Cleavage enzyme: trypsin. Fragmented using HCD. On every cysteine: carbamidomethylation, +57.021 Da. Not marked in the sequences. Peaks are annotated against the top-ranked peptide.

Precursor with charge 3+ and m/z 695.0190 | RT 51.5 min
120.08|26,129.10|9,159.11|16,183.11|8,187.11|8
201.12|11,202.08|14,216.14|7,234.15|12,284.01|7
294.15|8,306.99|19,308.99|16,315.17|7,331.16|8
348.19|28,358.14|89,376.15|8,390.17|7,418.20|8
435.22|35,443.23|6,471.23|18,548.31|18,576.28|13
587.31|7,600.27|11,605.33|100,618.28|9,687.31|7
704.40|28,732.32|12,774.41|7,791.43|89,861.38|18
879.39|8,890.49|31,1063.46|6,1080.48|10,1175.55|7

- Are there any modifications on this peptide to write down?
  Yes. On the peptide: oxidation on M3.

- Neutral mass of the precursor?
  2082.035 Da [(m/z − 1.00728) × 3].

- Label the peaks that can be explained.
  y6 = 605.33; y8 = 791.43; b3-H2O = 358.14; y4 = 435.22; y9 = 890.49; y3 = 348.19; y7 = 704.40; immonium F = 120.08; y5 = 548.31; b7-H2O = 861.38; b4-H2O = 471.23; int(VS-CO) = 159.11; int(SN) = 202.08; y2 = 234.15; b6 = 732.32; a2 = 201.12; b5-H2O = 600.27; b5 = 618.28; y1-H2O = 129.10; b7 = 879.39; y3-NH3 = 331.16; b3 = 376.15; int(VS) = 187.11; y4-NH3 = 418.20; y2-H2O = 216.14; int(SNL) = 315.17; int(M[+15.9949]LE) = 390.17; b10-H2O = 1175.55; y6-H2O = 587.31

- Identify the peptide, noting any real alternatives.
  1. EVM[+15.9949]LENFSNLVSVGLSNSK: 0.99

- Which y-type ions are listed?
  y2, y3, y4, y5, y6, y7, y8 and y9.